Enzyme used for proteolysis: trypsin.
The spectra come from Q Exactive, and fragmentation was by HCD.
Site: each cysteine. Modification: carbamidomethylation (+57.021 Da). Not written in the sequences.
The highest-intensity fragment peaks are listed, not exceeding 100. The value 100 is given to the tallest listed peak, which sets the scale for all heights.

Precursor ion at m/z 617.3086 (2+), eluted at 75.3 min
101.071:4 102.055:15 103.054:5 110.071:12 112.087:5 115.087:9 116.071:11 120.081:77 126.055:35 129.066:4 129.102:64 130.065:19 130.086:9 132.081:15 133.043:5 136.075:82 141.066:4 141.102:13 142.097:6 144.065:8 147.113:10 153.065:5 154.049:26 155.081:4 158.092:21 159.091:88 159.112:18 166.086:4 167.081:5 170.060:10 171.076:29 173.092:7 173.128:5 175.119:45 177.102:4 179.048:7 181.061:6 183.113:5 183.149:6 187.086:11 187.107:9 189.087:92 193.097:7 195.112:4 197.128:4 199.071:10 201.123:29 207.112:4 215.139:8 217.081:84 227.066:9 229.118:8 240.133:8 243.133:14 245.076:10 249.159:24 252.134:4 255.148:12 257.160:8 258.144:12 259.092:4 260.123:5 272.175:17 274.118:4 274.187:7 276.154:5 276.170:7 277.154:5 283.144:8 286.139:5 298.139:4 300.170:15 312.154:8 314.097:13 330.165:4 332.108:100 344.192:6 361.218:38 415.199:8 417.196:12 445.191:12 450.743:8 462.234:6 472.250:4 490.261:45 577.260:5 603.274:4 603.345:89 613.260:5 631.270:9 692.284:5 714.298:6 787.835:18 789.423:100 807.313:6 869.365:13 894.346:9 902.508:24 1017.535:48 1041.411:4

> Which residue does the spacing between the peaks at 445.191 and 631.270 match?
gap=186.079; residue=tryptophan (W); residue mass=186.079

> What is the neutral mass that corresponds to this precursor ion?
By the relation M = (m/z − 1.00728) × 2, M is 1232.603 Da.

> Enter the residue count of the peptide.
10 amino acid residues.

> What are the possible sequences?
* SEDLWLESVR | very high

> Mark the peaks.
175.119 y1 | 274.187 y2 | 361.218 y3 | 490.261 y4 | 603.345 y5 | 789.423 y6 | 902.508 y7 | 1017.535 y8 | 217.081 b2 | 332.108 b3 | 445.191 b4 | 631.270 b5 | 158.092 y1-NH3 | 257.160 y2-NH3 | 344.192 y3-NH3 | 472.250 y4-H2O | 199.071 b2-H2O | 314.097 b3-H2O | 613.260 b5-H2O | 189.087 a2 | 417.196 a4 | 603.274 a5 | 159.112 int SV-CO | 187.107 int SV | 201.123 int DL-CO | 215.139 int LE-CO | 227.066 int ED-H2O | 229.118 int DL | 243.133 int LE | 245.076 int ED | 272.175 int LW-CO | 300.170 int LW | 312.154 int LES-H2O | 330.165 int LES | 415.199 int DLW | 102.055 immonium E | 112.087 immonium R-NH3 | 159.091 immonium W
Probable second peptide in the scan: IYFKEEFSDDDWEK (3+, m/z 617.61): 147.113 y1 | 276.154 y2 | 277.154 b2 | 462.234 y3 | 577.260 y4 | 692.284 y5 | 807.313 y6 | 894.346 y7 | 1041.411 y8